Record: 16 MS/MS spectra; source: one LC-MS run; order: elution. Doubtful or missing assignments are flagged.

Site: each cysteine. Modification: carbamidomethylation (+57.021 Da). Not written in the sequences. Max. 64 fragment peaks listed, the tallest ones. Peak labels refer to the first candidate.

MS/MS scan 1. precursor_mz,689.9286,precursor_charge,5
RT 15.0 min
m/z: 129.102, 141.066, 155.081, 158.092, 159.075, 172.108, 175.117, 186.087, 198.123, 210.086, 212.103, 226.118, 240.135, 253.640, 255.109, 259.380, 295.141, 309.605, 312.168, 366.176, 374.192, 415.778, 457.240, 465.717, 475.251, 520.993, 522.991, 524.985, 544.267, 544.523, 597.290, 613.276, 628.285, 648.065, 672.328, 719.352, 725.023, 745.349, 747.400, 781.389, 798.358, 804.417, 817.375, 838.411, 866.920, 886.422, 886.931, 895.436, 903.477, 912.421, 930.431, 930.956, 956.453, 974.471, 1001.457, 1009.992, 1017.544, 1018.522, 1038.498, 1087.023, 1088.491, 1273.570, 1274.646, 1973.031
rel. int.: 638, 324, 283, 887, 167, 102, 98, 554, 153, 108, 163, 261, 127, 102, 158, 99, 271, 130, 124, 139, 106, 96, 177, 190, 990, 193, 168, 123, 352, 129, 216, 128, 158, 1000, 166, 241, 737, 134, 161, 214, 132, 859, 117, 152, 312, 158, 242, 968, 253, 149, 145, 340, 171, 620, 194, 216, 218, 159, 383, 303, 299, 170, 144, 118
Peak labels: {"y5": 475.251, "y19^2": 895.436, "a2": 158.092, "y9": 804.417, "y24^3": 725.023, "y1-18": 129.102, "y21^2": 974.471, "b2": 186.087, "y23^2": 1038.498, "y20^2": 930.956, "internal-SA-18": 141.066, "y18^2": 866.920, "y24^2": 1087.023, "internal-PG": 155.081, "internal-PGA": 226.118, "y10": 903.477, "y19-17^2": 886.931, "y11": 1017.544, "y22^2": 1009.992, "y19^3": 597.290, "y16^2": 781.389, "b12": 1001.457, "b11^2": 465.717, "y5-18": 457.240, "b15": 1273.570, "internal-SA": 159.075, "internal-NP": 212.103, "y8": 747.400, "b15-18^2": 628.285, "y19-18^2": 886.422, "y17^2": 838.411, "b11-18": 912.421, "b11": 930.431, "y13": 1274.646}
Rank 1: NAGGSKPSSGSAGTNPGASAGGNGETEKNVGGSKPSSGK, 90%
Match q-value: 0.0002

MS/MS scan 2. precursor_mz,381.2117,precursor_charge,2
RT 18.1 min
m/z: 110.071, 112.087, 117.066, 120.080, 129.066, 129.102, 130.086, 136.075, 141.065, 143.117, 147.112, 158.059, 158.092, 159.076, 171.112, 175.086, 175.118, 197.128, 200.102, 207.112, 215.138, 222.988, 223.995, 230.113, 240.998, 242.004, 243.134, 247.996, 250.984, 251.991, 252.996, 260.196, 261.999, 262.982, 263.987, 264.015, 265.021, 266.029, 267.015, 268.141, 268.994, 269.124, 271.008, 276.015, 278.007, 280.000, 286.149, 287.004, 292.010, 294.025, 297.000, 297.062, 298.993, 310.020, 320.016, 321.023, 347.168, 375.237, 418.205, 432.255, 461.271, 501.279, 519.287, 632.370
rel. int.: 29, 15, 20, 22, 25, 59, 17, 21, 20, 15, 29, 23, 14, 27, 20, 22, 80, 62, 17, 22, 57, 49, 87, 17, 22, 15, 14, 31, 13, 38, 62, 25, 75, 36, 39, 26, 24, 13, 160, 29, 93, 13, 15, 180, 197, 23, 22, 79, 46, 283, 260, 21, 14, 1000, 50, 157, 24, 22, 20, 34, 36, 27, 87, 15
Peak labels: {"y5": 519.287, "y1": 175.118, "a2": 215.138, "y4": 432.255, "y5-18": 501.279, "y3": 375.237, "y6": 632.370, "immonium R-17": 112.087, "y1-17": 158.092, "b2": 243.134}
Rank 1: ELSGTVR, 90%
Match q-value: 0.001

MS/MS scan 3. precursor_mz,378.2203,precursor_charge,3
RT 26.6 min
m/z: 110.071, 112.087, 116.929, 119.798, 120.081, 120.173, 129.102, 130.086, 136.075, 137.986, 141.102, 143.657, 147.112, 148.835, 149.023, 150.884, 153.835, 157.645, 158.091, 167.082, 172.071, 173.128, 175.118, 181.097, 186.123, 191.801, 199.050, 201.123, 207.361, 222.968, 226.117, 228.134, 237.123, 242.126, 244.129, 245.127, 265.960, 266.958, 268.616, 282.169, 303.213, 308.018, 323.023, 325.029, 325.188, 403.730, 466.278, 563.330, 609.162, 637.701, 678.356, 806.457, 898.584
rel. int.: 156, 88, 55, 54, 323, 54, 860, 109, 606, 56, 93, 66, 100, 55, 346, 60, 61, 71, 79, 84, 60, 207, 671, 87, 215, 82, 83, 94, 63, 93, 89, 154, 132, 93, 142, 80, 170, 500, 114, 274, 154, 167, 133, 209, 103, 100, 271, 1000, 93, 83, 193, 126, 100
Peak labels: {"y4": 563.330, "y1": 175.118, "immonium Y": 136.075, "y4^2": 282.169, "y3": 466.278, "y5": 678.356, "b2": 228.134, "y2": 303.213, "y6": 806.457, "b6-18^2": 325.188, "y6^2": 403.730, "immonium R-17": 112.087, "y1-17": 158.091}
Rank 1: INVKDPYKR, 99%
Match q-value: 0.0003

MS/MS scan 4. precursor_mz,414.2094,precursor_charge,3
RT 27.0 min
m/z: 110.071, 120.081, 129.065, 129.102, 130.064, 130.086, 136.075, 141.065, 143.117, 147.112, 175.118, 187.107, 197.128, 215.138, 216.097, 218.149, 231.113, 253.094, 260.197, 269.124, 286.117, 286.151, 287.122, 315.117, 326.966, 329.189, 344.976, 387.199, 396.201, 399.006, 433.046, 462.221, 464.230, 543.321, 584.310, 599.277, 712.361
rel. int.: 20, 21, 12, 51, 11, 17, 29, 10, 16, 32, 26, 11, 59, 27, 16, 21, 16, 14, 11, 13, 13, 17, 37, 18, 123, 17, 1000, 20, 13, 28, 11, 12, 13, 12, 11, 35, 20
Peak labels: {"y1-18": 129.102, "y5": 599.277, "y1": 147.112, "a2": 215.138, "y2": 218.149, "y6": 712.361, "immonium H": 110.071, "y1-17": 130.086, "y8^2": 464.230, "y4": 462.221}
Rank 1: ELASQIHDEAK, 90%
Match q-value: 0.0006

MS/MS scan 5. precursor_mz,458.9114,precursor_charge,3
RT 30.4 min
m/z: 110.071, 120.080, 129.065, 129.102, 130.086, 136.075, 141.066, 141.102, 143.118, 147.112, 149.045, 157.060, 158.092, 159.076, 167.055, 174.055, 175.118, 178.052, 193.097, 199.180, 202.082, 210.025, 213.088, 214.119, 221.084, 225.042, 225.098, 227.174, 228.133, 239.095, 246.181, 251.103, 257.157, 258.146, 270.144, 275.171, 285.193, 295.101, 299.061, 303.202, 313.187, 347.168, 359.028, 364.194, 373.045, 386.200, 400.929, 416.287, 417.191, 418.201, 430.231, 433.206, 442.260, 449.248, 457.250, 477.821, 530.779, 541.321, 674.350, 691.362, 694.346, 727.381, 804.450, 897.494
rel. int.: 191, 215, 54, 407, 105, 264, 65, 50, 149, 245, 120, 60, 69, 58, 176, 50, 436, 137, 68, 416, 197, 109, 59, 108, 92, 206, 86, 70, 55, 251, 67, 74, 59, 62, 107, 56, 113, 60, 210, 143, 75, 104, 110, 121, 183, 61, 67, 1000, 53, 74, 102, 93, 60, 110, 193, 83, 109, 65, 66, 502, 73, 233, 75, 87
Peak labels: {"y1": 175.118, "immonium Y": 136.075, "y6": 727.381, "b2": 202.082, "immonium H": 110.071, "y6^2": 364.194, "y8^2": 449.248, "y9^2": 530.779, "y8": 897.494, "y1-17": 158.092, "y4": 541.321, "internal-GIG": 228.133}
Rank 1: SNLYGIGEHTKR, 90%
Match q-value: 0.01

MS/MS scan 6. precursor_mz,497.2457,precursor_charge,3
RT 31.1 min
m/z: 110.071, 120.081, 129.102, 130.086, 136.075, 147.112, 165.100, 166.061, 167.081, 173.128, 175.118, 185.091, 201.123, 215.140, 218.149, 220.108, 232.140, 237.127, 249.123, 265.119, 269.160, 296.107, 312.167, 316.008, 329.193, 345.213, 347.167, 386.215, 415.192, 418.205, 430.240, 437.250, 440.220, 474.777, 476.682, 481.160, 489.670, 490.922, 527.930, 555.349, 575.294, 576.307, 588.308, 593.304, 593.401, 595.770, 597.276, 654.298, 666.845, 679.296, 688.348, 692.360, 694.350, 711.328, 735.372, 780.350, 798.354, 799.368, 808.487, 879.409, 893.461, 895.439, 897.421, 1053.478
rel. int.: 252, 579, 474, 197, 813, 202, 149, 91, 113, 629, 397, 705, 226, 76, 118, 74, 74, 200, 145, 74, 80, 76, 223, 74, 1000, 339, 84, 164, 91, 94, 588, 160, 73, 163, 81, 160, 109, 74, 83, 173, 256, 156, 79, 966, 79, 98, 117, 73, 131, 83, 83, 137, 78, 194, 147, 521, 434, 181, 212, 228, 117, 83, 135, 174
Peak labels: {"y3": 329.193, "y5": 593.304, "immonium Y": 136.075, "a2": 173.128, "y4": 430.240, "b8-18": 780.350, "b8": 798.354, "y1": 175.118, "y5-18": 575.294, "immonium H": 110.071, "b9-18": 879.409, "b2": 201.123, "y3-17": 312.167, "b7": 711.328, "y10": 1053.478, "b4": 437.250, "y3^2": 165.100, "b9": 897.421, "b5": 597.276, "y11^2": 595.770, "y2": 232.140, "internal-YT": 265.119, "b6": 654.298}
Rank 1: TVVHCGGSVYTPGR, 99%
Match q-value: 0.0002

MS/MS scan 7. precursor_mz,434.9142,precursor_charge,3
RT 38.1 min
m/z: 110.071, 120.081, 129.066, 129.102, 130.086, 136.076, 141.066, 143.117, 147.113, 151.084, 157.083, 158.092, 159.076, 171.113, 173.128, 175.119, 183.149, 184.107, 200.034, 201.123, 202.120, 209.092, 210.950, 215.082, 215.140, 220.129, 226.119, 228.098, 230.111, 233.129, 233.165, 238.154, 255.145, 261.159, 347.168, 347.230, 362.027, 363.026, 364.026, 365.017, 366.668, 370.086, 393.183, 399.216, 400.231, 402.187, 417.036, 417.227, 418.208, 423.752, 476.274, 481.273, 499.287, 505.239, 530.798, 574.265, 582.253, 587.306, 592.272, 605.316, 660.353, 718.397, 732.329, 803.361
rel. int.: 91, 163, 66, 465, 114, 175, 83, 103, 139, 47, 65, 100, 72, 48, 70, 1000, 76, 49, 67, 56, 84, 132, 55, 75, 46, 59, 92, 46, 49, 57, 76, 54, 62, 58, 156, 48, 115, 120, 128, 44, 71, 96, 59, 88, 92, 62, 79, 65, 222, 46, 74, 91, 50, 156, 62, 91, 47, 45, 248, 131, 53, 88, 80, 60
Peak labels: {"y1-18": 129.102, "y1": 147.113, "y5": 605.316, "y1-17": 130.086, "b2-17": 226.119, "y6": 718.397, "y4": 476.274, "y9^2": 530.798, "y3": 347.230, "y7^2": 423.752, "y5-18": 587.306}
Rank 1: NKVDKIEESLK, 90%
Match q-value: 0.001

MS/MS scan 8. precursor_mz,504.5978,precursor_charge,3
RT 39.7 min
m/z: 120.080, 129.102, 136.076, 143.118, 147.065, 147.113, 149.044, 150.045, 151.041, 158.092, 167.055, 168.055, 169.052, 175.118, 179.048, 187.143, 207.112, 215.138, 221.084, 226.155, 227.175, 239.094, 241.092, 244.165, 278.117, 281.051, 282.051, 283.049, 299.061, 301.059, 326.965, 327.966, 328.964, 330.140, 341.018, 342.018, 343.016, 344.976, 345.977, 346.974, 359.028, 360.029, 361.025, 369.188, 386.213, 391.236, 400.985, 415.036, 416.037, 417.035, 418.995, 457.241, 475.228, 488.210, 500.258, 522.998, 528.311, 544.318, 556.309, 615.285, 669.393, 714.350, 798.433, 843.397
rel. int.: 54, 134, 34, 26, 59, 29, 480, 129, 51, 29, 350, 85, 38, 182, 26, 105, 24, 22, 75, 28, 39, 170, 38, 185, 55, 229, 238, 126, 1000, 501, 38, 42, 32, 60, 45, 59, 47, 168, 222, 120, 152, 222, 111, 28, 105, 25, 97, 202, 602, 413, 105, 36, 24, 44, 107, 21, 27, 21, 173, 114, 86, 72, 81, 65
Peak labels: {"y1": 175.118, "b6": 556.309, "y5": 615.285, "y4": 500.258, "y3": 386.213, "b7": 669.393, "b8": 798.433, "y6": 714.350, "y7": 843.397, "b3-18^2": 120.080, "b5": 457.241, "y1-17": 158.092, "y3-17": 369.188, "a6": 528.311}
Rank 1: KGAEAVIEVDNPNR, 90%
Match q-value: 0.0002

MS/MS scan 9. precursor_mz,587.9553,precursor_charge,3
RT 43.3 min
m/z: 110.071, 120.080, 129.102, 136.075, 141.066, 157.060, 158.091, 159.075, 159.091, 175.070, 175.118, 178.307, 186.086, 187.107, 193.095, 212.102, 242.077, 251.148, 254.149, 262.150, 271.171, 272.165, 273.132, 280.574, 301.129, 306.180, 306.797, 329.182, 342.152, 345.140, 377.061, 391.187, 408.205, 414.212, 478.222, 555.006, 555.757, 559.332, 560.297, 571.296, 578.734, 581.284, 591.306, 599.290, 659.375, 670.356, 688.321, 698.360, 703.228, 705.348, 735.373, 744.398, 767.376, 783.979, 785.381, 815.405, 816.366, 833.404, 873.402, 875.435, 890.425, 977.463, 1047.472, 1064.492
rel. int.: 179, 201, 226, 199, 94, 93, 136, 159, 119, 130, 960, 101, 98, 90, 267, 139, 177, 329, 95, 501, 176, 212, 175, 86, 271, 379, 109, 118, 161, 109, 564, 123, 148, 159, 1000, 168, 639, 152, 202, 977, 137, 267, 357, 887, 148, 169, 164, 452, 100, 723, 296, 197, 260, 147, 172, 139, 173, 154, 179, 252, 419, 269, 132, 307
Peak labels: {"y4": 478.222, "a6": 571.296, "y1": 175.118, "b6": 599.290, "y6": 705.348, "y2": 262.150, "b7": 698.360, "y8": 890.425, "y5": 591.306, "b2": 251.148, "y10": 1064.492, "y9": 977.463, "b6-18": 581.284, "b8-18": 767.376, "immonium F": 120.080, "immonium H": 110.071, "y8-17": 873.402, "y16-17^2": 816.366, "b8": 785.381, "y6-17": 688.321, "y7": 833.404, "y7-18^2": 408.205, "y7-18": 815.405, "y1-17": 158.091, "y10-17": 1047.472, "internal-SS": 175.070, "y3": 391.187, "internal-GQ": 186.086, "internal-SS-18": 157.060, "internal-VS": 187.107}
Rank 1: LHGGSFVSSGQNLSESR, 99%
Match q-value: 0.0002

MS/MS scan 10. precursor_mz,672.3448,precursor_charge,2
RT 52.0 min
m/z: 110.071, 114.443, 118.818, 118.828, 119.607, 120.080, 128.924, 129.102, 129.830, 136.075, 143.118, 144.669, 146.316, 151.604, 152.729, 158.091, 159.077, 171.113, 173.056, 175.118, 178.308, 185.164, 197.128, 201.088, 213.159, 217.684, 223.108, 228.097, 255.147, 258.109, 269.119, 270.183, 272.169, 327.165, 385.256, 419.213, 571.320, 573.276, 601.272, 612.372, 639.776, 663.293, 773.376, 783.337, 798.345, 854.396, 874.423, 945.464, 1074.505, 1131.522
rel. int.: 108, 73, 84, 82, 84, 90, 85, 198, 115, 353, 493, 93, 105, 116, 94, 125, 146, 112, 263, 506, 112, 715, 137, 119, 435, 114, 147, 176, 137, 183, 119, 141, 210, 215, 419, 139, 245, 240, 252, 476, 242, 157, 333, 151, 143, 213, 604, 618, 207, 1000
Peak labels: {"y11": 1131.522, "a2": 185.164, "y9": 945.464, "y8": 874.423, "y1": 175.118, "internal-LG-28": 143.118, "b2": 213.159, "y3": 385.256, "b8": 773.376, "y5": 571.320, "y2": 272.169, "y10": 1074.505, "internal-GEA": 258.109, "b3": 270.183, "y2-17": 255.147, "y1-17": 158.091, "internal-EA": 201.088, "internal-LG": 171.113}
Rank 1: VLGEATSDADLPR, 99%
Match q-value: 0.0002

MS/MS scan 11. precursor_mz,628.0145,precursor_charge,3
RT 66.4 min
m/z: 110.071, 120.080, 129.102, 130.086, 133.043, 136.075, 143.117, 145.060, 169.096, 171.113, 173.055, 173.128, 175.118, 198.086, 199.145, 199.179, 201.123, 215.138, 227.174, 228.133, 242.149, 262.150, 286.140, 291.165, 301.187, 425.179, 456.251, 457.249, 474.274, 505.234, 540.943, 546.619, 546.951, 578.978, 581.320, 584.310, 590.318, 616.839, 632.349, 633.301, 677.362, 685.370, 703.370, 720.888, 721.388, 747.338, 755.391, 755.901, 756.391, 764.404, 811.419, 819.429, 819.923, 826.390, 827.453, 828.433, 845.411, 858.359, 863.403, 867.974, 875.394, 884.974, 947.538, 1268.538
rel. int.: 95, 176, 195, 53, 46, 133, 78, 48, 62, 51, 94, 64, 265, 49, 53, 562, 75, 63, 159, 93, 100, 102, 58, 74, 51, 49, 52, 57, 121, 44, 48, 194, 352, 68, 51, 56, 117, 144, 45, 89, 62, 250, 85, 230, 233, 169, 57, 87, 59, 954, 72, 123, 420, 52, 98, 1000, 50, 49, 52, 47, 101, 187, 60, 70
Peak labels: {"y14^2": 828.433, "y13^2": 764.404, "a2": 199.179, "y14-17^2": 819.923, "y1": 175.118, "y11^2": 685.370, "y12^2+i": 721.388, "y12^2": 720.888, "y15^2": 884.974, "immonium F": 120.080, "b2": 227.174, "y10^2": 616.839, "y14-18^2": 819.429, "y7^2": 474.274, "y15^3": 590.318, "internal-LQ": 242.149, "immonium H": 110.071, "internal-QV": 228.133, "internal-AV-28": 143.117, "y7": 947.538, "internal-AVD": 286.140, "y13-18^2": 755.391, "y9^2": 581.320, "internal-AV": 171.113, "b6-18": 632.349}
Rank 1: LLQSAHAVDREFQVLR, 99%
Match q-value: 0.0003

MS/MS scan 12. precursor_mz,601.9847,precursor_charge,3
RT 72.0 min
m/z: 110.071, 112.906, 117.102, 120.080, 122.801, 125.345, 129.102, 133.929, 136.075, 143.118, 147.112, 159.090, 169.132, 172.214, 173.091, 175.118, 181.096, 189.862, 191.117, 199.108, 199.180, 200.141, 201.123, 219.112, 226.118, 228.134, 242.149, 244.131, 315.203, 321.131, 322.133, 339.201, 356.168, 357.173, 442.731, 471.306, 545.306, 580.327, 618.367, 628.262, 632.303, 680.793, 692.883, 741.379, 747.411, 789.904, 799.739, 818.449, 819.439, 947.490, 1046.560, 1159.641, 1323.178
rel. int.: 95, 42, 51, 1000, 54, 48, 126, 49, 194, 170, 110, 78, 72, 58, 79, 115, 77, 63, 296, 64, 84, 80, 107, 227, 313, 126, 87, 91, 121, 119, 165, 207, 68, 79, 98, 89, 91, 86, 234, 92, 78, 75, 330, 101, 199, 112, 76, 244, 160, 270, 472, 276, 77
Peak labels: {"immonium F": 120.080, "y9": 1046.560, "y12^2": 692.883, "internal-PQ": 226.118, "a2": 191.117, "y10": 1159.641, "y8": 947.490, "y7": 818.449, "y5": 618.367, "b2": 219.112, "internal-PQI": 339.201, "y6": 747.411, "y1-18": 129.102, "y1": 147.112, "y13-17^2": 741.379, "b6-17": 628.262, "y4": 471.306, "internal-QI": 242.149, "y10^2": 580.327}
Rank 1: FASNPQIVEAEFARPK, 99%
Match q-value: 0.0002

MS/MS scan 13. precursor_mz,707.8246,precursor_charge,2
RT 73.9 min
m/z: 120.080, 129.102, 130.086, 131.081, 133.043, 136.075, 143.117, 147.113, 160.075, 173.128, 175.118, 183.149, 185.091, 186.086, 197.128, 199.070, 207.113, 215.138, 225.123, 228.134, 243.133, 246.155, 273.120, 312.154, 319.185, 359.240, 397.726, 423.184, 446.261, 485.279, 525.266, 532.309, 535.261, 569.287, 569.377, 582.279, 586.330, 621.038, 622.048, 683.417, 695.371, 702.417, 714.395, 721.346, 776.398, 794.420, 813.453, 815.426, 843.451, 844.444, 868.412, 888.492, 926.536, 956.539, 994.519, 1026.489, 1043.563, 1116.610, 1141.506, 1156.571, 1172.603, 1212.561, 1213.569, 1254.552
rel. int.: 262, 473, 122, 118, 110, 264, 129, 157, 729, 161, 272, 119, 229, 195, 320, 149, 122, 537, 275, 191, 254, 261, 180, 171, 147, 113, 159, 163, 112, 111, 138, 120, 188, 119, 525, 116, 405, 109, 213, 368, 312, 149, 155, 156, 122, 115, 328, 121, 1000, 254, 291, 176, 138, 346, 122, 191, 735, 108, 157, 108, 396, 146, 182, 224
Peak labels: {"y6": 868.412, "y1": 175.118, "immonium F": 120.080, "b2-18": 185.091, "y8": 1026.489, "y4": 535.261, "y10+i": 1213.569, "y9": 1141.506, "y5": 721.346, "y10": 1212.561, "immonium C(cam)": 133.043}
Rank 1: TTADGTFWTVCR, 90%
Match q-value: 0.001
Looks chimeric with: ELESLCNPIIAR (2+), giving b2 243.133, y2 246.155, y3 359.240, y5 569.377, y6 683.417, y7 843.451, y8 956.539, y9 1043.563, y10 1172.603

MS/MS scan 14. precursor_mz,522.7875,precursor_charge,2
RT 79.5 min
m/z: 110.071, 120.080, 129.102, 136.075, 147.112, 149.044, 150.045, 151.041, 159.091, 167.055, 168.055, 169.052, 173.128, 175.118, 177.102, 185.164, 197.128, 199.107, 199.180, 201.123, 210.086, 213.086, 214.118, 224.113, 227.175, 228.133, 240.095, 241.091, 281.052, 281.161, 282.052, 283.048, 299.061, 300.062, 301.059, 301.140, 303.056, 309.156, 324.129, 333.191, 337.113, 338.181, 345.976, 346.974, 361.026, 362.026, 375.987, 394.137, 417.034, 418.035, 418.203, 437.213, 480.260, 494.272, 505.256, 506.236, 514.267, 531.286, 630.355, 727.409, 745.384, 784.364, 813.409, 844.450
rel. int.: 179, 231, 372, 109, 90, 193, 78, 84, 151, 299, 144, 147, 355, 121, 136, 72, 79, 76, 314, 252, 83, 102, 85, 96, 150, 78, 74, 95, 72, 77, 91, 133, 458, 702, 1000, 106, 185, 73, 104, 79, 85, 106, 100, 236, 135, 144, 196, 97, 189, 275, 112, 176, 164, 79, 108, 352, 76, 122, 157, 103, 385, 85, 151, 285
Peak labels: {"y6": 745.384, "a2": 173.128, "y7": 844.450, "b2": 201.123, "y5": 630.355, "y4": 531.286, "y1": 175.118, "y3": 418.203}
Rank 1: SLVDVLENR, 99%
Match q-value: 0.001

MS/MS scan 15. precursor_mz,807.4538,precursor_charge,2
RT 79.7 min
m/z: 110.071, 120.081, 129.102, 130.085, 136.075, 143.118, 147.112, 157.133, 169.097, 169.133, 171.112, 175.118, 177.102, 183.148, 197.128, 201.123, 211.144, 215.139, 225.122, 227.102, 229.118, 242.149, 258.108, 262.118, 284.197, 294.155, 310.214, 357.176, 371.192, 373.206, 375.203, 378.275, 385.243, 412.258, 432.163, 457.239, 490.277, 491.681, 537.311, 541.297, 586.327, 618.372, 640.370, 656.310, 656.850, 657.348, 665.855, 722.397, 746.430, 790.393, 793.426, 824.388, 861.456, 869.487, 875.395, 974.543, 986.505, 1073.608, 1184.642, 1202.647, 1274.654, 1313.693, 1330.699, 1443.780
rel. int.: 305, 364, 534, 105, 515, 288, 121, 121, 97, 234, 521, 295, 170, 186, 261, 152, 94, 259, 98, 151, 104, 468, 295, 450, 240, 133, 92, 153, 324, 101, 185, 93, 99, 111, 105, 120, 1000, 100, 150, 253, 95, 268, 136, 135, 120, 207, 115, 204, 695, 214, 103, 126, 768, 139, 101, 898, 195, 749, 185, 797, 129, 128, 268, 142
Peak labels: {"y4": 490.277, "y8": 974.543, "y10": 1202.647, "y7": 861.456, "y9": 1073.608, "y6": 746.430, "b2": 171.112, "internal-LQ": 242.149, "immonium F": 120.081, "internal-LQE": 371.192, "y1": 175.118, "internal-QE": 258.108, "a2": 143.118, "y5": 618.372, "y11": 1330.699, "b5": 541.297, "b3": 284.197, "y11-17^2": 657.348, "y12^2": 722.397, "y10-18": 1184.642, "internal-QEV": 357.176, "internal-EV-28": 201.123, "y9^2": 537.311, "y12": 1443.780, "b6": 640.370, "y11-17": 1313.693, "y11-18^2": 656.850, "y11^2": 665.855, "b4": 412.258, "internal-EV": 229.118, "internal-PA": 169.097}
Rank 1: AVLQEVLDQKPAFR, 99%
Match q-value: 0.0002

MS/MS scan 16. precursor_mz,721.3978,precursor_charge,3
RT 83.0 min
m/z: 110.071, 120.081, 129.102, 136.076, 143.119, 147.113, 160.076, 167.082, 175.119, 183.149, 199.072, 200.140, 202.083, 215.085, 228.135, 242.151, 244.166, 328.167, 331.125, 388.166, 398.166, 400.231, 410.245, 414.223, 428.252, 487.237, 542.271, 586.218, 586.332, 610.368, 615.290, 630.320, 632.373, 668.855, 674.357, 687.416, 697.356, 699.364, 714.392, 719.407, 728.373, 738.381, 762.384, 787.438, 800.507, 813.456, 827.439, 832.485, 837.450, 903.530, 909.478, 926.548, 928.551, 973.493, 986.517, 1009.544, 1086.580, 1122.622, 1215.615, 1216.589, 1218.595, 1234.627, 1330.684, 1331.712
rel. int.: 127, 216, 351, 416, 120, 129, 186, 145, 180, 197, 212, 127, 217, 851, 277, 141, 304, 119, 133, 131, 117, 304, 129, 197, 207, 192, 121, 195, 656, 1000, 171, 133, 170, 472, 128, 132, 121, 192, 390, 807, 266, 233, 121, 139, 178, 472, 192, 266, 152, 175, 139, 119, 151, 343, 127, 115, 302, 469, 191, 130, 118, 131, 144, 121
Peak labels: {"y6": 719.407, "y1-18": 129.102, "y7": 832.485, "y13^2": 738.381, "immonium F": 120.081, "b7": 800.507, "y8": 903.530, "y5": 632.373, "b8": 928.551, "b12": 1330.684, "b6": 687.416, "y11": 1234.627, "y1": 147.113, "b4-17": 410.245, "y3-17^2": 200.140}
Rank 1: KLGQLFLQSDEAISSELRK, 45% or KLGQIFLQSDEAISSELRK, 45%
These differ only by I and L, which have the same mass.

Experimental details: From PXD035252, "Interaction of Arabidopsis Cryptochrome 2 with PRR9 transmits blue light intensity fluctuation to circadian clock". The sample was taken from Arabidopsis thaliana. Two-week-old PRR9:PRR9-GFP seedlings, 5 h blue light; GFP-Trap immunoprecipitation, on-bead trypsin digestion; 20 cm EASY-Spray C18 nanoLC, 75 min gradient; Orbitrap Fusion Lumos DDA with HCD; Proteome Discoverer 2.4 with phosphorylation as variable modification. Sample conditions: genotype: PRR9:PRR9-GFP transgenic; material: seedlings; treatment: blue light 40 µmol m-2 s-1; time: 5 h blue light from ZT0 (ZT5); medium: MS medium with 3% sucrose; extract: GFP-Trap immunoprecipitation of PRR9-GFP, on-bead trypsin digest. Digestion of the proteins employed trypsin. The spectra come from Orbitrap Fusion Lumos, and fragmentation was by HCD.